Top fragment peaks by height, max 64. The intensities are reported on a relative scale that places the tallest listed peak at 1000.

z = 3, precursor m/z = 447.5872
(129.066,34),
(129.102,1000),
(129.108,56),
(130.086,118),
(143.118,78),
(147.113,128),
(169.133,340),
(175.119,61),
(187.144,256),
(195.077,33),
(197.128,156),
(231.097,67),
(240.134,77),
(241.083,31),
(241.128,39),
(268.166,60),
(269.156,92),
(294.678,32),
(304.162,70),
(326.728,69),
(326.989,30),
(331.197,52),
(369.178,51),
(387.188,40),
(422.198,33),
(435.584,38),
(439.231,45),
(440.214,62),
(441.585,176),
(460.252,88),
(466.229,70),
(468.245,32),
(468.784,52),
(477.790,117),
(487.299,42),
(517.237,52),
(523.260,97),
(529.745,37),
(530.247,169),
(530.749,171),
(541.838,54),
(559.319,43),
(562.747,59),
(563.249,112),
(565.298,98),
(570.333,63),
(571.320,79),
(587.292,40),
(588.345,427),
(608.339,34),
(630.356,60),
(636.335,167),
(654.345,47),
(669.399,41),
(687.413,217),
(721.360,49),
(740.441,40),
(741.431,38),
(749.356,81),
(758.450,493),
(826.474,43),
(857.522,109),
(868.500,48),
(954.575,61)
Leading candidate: EEKPVAVTRPSK (very high)
Calculated monoisotopic mass: 1339.7460 Da; Share of listed intensity explained: 66%
Annotation: y1 (147.113) | y3 (331.197) | y4 (487.299) | y5 (588.345) | y5 2+ (294.678) | y6 (687.413) | y7 (758.450) | y8 (857.522) | y9 (954.575) | y9 2+ (477.790) | y10 2+ (541.838) | b3 (387.188) | b6 (654.345) | y1-H2O (129.102) | y1-NH3 (130.086) | y5-H2O (570.333) | y5-NH3 (571.320) | y6-H2O (669.399) | y7-H2O (740.441) | y7-NH3 (741.431) | y9-H2O 2+ (468.784) | b2-H2O (241.083) | b3-H2O (369.178) | b4-H2O (466.229) | b5-H2O (565.298) | b6-H2O (636.335) | a2 (231.097) | prec-H2O 3+ (441.585) | int PV-CO (169.133) | int PV (197.128) | int PVA (268.166)

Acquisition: This one is from Marchantia polymorpha. Proteins were cut into peptides with trypsin. Spectra from Orbitrap Exploris 480, fragmentation method HCD.